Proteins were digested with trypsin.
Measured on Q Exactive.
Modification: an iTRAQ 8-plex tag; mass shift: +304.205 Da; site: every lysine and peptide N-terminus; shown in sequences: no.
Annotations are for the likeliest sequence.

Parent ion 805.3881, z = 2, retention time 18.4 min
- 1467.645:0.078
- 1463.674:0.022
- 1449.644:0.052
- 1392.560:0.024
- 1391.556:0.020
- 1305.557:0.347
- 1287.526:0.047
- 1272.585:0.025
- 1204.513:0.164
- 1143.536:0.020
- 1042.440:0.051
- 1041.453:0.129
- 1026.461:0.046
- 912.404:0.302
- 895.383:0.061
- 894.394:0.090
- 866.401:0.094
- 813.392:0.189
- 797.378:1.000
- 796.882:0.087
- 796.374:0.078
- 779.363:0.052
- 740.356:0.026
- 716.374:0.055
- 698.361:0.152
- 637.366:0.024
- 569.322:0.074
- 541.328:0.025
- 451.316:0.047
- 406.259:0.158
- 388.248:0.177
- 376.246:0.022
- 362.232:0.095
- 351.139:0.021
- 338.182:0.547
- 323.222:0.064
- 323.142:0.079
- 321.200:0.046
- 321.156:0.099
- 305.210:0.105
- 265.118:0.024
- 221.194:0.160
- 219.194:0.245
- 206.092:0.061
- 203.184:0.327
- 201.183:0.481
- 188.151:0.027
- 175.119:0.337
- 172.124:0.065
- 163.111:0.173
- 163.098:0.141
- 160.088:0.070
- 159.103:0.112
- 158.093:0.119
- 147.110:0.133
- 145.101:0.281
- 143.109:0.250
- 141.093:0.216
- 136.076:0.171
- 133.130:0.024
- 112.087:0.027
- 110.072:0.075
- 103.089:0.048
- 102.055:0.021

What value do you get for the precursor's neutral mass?
The calculation (m/z − 1.00728) × 2 returns 1608.762 Da.

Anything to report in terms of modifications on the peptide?
Yes, it has deamidation on N4.

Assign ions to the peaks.
175.119 [y1] | 338.182 [y2] | 740.356 [y6] | 797.378 [y7] | 912.404 [y8] | 1041.453 [y9] | 1204.513 [y10] | 406.259 [b1] | 569.322 [b2] | 698.361 [b3] | 813.392 [b4] | 1143.536 [b8] | 1272.585 [b9] | 158.093 [y1-NH3] | 321.156 [y2-NH3] | 779.363 [y7-H2O] | 894.394 [y8-H2O] | 895.383 [y8-NH3] | 1026.461 [b7-H2O] | 541.328 [a2] | 796.374 [precursor-H2O++] | 796.882 [precursor-NH3++] | 102.055 [immonium E] | 112.087 [immonium R-NH3] | 136.076 [immonium Y] | 305.210 [intact tag]

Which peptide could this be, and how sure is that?
TYEN(deam)GSSVEYR (confidence 99%)

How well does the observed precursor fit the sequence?
Referenced to the computed m/z of 805.3860, the error is +2.6 ppm.

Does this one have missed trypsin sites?
Missed cleavages: none.

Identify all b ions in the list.
b1, b2, b3, b4, b8 and b9.